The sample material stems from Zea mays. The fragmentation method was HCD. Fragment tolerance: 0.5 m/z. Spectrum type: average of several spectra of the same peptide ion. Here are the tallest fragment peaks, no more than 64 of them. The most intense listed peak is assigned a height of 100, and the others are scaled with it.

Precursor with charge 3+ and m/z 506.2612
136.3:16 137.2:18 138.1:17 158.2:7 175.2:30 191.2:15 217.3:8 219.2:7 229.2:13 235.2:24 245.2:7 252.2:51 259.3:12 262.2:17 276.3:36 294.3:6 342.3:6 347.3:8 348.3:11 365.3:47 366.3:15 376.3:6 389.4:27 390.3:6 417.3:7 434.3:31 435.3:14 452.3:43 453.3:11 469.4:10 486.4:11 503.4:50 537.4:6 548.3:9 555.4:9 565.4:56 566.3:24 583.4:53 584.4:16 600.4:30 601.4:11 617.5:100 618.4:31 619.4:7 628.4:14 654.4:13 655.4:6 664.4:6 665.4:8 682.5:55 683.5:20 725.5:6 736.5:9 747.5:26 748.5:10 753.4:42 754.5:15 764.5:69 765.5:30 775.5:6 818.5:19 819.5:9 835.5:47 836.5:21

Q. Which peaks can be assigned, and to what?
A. 175.2 (y1), 276.3 (y2), 389.4 (y3), 503.4 (y4), 617.5 (y5), 764.5 (y6), 835.5 (y7), 252.2 (b2), 365.3 (b3), 452.3 (b4), 583.4 (b5), 682.5 (b6), 753.4 (b7), 158.2 (y1-NH3), 259.3 (y2-NH3), 486.4 (y4-NH3), 600.4 (y5-NH3), 747.5 (y6-NH3), 818.5 (y7-NH3), 235.2 (b2-NH3), 347.3 (b3-H2O), 348.3 (b3-NH3), 434.3 (b4-H2O), 664.4 (b6-H2O), 665.4 (b6-NH3), 555.4 (a5), 366.3 (b3 M+1), 390.3 (y3 M+1), 453.3 (b4 M+1), 584.4 (b5 M+1), 601.4 (y5-NH3 M+1), 618.4 (y5 M+1), 683.5 (b6 M+1), 748.5 (y6-NH3 M+1), 754.5 (b7 M+1), 765.5 (y6 M+1), 819.5 (y7-NH3 M+1), 836.5 (y7 M+1)

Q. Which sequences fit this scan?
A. NHLSMVAFNNITR (prob. 99%)

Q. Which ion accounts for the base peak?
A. m/z 617.5, ion y5, the last 5 residues (NNITR), charge 1+.